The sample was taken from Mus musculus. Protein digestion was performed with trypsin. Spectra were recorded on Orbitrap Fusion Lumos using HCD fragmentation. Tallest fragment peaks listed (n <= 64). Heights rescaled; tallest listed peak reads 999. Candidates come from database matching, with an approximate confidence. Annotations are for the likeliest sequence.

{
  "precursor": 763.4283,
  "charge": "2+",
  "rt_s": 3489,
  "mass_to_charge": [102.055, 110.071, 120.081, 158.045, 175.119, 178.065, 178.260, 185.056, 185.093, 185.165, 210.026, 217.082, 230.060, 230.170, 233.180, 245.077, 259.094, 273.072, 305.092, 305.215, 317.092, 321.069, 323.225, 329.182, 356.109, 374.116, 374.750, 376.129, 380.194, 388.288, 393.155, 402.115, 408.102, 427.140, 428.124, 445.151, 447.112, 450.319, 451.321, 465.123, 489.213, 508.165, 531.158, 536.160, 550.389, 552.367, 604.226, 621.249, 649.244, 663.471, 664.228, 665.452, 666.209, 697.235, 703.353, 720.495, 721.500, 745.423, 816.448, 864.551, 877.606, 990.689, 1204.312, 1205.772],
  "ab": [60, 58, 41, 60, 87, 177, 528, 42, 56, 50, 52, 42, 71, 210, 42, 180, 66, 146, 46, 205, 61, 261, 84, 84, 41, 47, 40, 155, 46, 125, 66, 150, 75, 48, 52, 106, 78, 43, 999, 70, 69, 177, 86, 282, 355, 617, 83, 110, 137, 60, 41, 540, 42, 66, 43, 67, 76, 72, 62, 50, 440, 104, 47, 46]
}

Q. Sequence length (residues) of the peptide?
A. 11 residues.

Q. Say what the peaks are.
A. y1 +K(tmtpro) = 451.321, y2 +T = 552.367, y3 +L = 665.452, y5 +IV = 877.606, y6 +I = 990.689, y9 +SGA = 1205.772, b2 +C(cam)C(cam) = 321.069, b3 +S = 408.102, b4 +G = 465.123, b5 +A = 536.160, b6 +I = 649.244, b4-H2O = 447.112, a5 = 508.165, a6 = 621.249, int(C(cam)SG) = 305.092, int(SGAI) = 329.182, int(C(cam)SGA) = 376.129, cleaved tag = 305.215

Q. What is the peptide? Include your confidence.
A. C(cam)C(cam)SGAIIVLTK(tmtpro) [99%]

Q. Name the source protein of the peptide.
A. Pyruvate kinase PKM (Pkm, P52480), residues 423 to 433.